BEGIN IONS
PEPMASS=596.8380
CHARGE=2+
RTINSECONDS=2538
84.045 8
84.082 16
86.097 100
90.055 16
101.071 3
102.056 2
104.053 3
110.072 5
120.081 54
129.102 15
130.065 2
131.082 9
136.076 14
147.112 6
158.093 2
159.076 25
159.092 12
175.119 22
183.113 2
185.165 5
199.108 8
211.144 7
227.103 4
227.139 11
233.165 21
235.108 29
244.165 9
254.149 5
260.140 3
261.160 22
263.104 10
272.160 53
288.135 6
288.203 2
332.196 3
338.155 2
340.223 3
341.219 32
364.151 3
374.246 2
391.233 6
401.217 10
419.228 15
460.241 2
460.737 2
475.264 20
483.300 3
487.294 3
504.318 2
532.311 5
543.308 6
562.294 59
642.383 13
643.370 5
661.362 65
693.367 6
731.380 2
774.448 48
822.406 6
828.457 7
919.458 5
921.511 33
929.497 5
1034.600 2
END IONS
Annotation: y1 175.119 | y5 475.264 | y6 562.294 | y7 661.362 | y8 774.448 | y9 921.511 | y10 1034.600 | b2 159.076 | b3 272.160 | b4 419.228 | b5 532.311 | y1-NH3 158.093 | b3-H2O 254.149 | b4-H2O 401.217 | b9-H2O 828.457 | a2 131.082 | a3 244.165 | a4 391.233 | a5 504.318 | int. LF-CO 233.165 | int. LF 261.160 | int. ALF 332.196 | int. LFL 374.246 | Imm-L/I 86.097 | Imm-F 120.081
ID: SALFLVSGATAR (0.99)
Modified residues: none; Molecular formula: C53H89N15O16; Error: +0.2 ppm; Bond coverage: 7 of 11; Source protein: NADH-ubiquinone/plastoquinone oxidoreductase family protein (MXAN_3861, Q1D5N2); Location: 340-351; Order taken from the database: S1-A2, G8-A11

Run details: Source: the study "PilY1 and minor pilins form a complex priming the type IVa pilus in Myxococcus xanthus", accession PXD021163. The sample comes from Myxococcus xanthus DK 1622. Sample conditions: strain: DK1622 derivative. The enzyme used for digestion was trypsin. The mass spectrometer used for acquisition was Q Exactive.